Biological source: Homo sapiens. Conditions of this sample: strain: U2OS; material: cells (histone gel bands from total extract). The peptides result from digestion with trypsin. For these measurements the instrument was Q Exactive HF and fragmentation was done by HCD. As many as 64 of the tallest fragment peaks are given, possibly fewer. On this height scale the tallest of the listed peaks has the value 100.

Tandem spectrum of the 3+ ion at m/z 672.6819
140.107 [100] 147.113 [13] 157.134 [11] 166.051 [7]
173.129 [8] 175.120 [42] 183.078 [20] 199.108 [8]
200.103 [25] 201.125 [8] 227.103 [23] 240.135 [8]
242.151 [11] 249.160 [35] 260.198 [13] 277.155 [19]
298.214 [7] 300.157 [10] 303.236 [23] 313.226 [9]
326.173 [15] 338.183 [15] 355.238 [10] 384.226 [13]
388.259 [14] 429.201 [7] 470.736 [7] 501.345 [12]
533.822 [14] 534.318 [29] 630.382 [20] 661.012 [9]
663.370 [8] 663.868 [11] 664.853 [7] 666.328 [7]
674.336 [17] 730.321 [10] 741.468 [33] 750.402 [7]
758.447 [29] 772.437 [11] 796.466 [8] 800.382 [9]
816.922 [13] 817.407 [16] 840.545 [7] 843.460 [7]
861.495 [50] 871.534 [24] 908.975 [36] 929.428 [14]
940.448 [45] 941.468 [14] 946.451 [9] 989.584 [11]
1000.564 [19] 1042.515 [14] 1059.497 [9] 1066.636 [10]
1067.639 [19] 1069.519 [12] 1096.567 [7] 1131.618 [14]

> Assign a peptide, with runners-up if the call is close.
AQK[+56.0262]DEEKMEIQEIQLK
Estimated probability: 0.90

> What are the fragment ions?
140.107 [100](unassigned) 147.113 [13](y1) 157.134 [11](unassigned) 166.051 [7](unassigned)
173.129 [8](unassigned) 175.120 [42](unassigned) 183.078 [20](b2-NH3) 199.108 [8](unassigned)
200.103 [25](b2) 201.125 [8](unassigned) 227.103 [23](unassigned) 240.135 [8](unassigned)
242.151 [11](unassigned) 249.160 [35](unassigned) 260.198 [13](y2) 277.155 [19](unassigned)
298.214 [7](unassigned) 300.157 [10](unassigned) 303.236 [23](unassigned) 313.226 [9](unassigned)
326.173 [15](unassigned) 338.183 [15](unassigned) 355.238 [10](internal IQL) 384.226 [13](b3)
388.259 [14](y3) 429.201 [7](internal K[+56.0262]DE) 470.736 [7](unassigned) 501.345 [12](y4)
533.822 [14](unassigned) 534.318 [29](unassigned) 630.382 [20](y5) 661.012 [9](unassigned)
663.370 [8](unassigned) 663.868 [11](unassigned) 664.853 [7](unassigned) 666.328 [7](unassigned)
674.336 [17](unassigned) 730.321 [10](unassigned) 741.468 [33](unassigned) 750.402 [7](y12-H2O 2+)
758.447 [29](y6) 772.437 [11](unassigned) 796.466 [8](unassigned) 800.382 [9](unassigned)
816.922 [13](y13 2+) 817.407 [16](unassigned) 840.545 [7](unassigned) 843.460 [7](unassigned)
861.495 [50](unassigned) 871.534 [24](y7) 908.975 [36](y14 2+) 929.428 [14](unassigned)
940.448 [45](unassigned) 941.468 [14](unassigned) 946.451 [9](unassigned) 989.584 [11](unassigned)
1000.564 [19](y8) 1042.515 [14](unassigned) 1059.497 [9](unassigned) 1066.636 [10](unassigned)
1067.639 [19](unassigned) 1069.519 [12](unassigned) 1096.567 [7](unassigned) 1131.618 [14](y9)

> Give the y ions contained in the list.
y1, y2, y3, y4, y5, y6, y7, y8, y9, y13 and y14.